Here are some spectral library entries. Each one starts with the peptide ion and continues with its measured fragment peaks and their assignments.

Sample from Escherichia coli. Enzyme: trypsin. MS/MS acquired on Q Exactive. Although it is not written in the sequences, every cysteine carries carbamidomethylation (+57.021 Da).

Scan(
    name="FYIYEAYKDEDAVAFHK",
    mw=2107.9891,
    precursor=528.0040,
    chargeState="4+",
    x=[120.081, 129.102, 136.076, 163.108, 196.661, 249.160, 251.387, 266.161, 277.154, 283.144, 284.172, 285.612, 293.113, 295.686, 311.139, 311.259, 356.171, 364.151, 411.764, 415.719, 429.197, 431.241, 447.827, 487.552, 502.276, 606.025, 661.824, 671.887, 672.390, 688.333, 697.340, 724.675, 752.857, 761.865, 830.429, 843.391, 851.342, 1031.479, 1127.490, 1357.868],
    abundance=[79, 42, 100, 10, 10, 81, 11, 15, 16, 87, 32, 11, 15, 11, 52, 11, 27, 14, 12, 20, 11, 14, 12, 11, 59, 11, 13, 12, 17, 12, 35, 12, 19, 31, 20, 50, 13, 27, 16, 13],
    annotation=["Imm-F", "y1-H2O", "Imm-Y", "", "", "int YI-CO", "", "y2-H2O", "int YI", "a2", "y2", "", "int YE", "", "b2", "", "int AFH", "int YEA", "", "", "", "y3", "", "", "y4", "", "y11++", "", "y6", "y12-H2O++", "y12++", "", "y13-H2O++", "y13++", "", "y14++", "", "y9", "", ""]
)
ID confidence: 0.99